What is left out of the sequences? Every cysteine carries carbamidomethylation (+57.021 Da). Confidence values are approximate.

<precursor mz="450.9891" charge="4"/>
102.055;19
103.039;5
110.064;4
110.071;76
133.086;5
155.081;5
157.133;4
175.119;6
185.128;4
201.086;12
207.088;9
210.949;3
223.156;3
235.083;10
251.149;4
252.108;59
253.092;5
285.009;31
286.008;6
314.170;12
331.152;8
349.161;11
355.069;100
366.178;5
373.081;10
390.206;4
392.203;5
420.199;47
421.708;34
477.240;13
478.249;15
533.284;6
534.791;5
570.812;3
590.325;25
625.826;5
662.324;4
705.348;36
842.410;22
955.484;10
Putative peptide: HNPAIEALLHDLSSQR
Confidence: almost certain
Alternative assignments: nothing close
PTMs: none
Formula: C77H125N25O25
Calculated monoisotopic mass: 1799.9278 Da
Error: -0.3 ppm
Intensity explained: 72%
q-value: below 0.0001
Protein match: Extracellular serine/threonine protein kinase FAM20C (FAM20C, Q8IXL6)
Neutral mass: 1799.927 Da
Residues the ladder does not order: H1-N2, S14-Q15
Peak annotations: imm. E at 102.06 | imm. H at 110.07 | int(AI-CO) at 157.13 | y(1) at 175.12 | int(AI) at 185.13 | int(EA) at 201.09 | int(LH-CO) at 223.16 | b(2)-NH3 at 235.08 | int(LH) at 251.15 | b(2) at 252.11 | int(HD) at 253.09 | int(AIE) at 314.17 | b(3)-H2O at 331.15 | b(3) at 349.16 | int(LHD) at 366.18 | y(3) at 390.21 | a(4) at 392.20 | b(4) at 420.20 | y(7)++ at 421.71 | y(4) at 477.24 | y(8)++ at 478.25 | b(5) at 533.28 | y(9)++ at 534.79 | y(5) at 590.33 | y(11)-H2O++ at 625.83 | b(6) at 662.32 | y(6) at 705.35 | y(7) at 842.41 | y(8) at 955.48

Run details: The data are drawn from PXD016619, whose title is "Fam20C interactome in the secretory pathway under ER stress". The sample is from Homo sapiens. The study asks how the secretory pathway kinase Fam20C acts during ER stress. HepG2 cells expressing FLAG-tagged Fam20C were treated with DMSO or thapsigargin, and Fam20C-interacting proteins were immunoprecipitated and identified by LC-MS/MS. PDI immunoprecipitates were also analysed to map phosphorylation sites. Recorded for this sample: strain: HepG2; material: cells; genotype: FLAG-tagged Fam20C overexpression; extract: anti-FLAG immunoprecipitation, in-gel digest. Protein digestion was performed with trypsin. The instrument in this experiment was Q Exactive; ions were fragmented by HCD.